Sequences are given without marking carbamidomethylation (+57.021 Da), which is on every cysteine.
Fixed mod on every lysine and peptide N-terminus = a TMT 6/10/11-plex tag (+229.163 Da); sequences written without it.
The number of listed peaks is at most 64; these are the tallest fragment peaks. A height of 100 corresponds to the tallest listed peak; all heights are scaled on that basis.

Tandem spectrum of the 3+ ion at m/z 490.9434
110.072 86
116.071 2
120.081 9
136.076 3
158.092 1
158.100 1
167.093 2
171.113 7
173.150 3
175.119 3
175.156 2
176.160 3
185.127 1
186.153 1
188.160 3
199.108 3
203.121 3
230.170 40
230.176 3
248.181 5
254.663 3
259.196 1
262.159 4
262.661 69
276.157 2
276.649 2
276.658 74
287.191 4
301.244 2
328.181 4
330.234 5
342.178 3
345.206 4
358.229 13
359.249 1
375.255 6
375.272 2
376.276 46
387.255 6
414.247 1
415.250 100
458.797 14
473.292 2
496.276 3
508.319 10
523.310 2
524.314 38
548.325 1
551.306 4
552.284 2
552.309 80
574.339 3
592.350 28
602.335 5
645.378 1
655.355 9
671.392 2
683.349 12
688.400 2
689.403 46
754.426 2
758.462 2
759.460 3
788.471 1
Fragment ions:
y1+ +K 376.276
y3+ +TD 592.350
y4+ +P 689.403
y4++ 345.206
y5+ +V 788.471
b1+ +G 287.191
b2+ +A 358.229
b3+ +G 415.250
b4+ +H 552.309
b4++ 276.658
b5+ +M 683.349
b5++ 342.178
y1-NH3+ 359.249
y2-H2O+ 473.292
y3-H2O+ 574.339
y4-H2O+ 671.392
a1+ 259.196
a2+ 330.234
a3+ 387.255
a4+ 524.314
a5+ 655.355
int(PT-CO) 171.113
int(PT) 199.108
imm. H 110.072
cleaved tag 230.170
Candidate: GAGHMVPTDK (confidence 99%)
Modified residues: only the fixed ones
Formula: C58[13C]8H109N15[15N]2O18S
Precursor error: +1.2 ppm
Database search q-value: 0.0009
Order not fixed by the main ion series: T8-D9

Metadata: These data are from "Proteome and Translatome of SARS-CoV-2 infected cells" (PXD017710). Sample: Homo sapiens. Sample details: run type: fraction series; material: cells; fraction: 5. Cleaved with trypsin. Note that the data were acquired on Q Exactive HF with HCD fragmentation.